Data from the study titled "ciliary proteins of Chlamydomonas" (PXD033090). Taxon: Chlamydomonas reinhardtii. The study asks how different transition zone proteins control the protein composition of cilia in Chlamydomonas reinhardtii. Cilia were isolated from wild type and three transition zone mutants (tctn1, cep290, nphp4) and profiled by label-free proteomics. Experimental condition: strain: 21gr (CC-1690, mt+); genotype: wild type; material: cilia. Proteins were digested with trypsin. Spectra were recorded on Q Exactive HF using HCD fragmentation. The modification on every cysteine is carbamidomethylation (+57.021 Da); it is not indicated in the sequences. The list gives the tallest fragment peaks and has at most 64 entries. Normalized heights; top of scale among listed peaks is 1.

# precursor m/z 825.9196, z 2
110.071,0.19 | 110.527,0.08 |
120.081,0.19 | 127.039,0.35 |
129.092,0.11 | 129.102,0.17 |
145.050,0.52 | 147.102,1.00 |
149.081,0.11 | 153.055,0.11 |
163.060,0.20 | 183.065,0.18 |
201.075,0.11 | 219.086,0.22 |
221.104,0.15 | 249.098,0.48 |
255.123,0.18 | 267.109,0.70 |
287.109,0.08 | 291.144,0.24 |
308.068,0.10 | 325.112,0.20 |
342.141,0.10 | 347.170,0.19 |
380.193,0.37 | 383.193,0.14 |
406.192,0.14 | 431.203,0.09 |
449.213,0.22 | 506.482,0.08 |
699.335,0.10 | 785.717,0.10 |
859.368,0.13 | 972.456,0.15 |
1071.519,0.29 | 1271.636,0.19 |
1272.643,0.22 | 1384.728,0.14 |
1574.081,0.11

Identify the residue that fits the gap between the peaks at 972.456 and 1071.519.
A gap of 99.063 fits valine (V), residue mass 99.068.

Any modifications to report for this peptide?
None.

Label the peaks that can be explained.
immonium H 110.071
y1-H2O 129.102
b2-H2O 249.098
b2 267.109
b3 380.193
y4 406.192
b4-H2O 449.213
y7 699.335
y8 859.368
y9 972.456
y10 1071.519
y12 1271.636
y12 13C 1272.643
y13 1384.728

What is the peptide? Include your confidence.
1. EHLSIVICGHVDSGK, 0.99

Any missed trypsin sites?
There are none.

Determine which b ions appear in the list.
b2 and b3.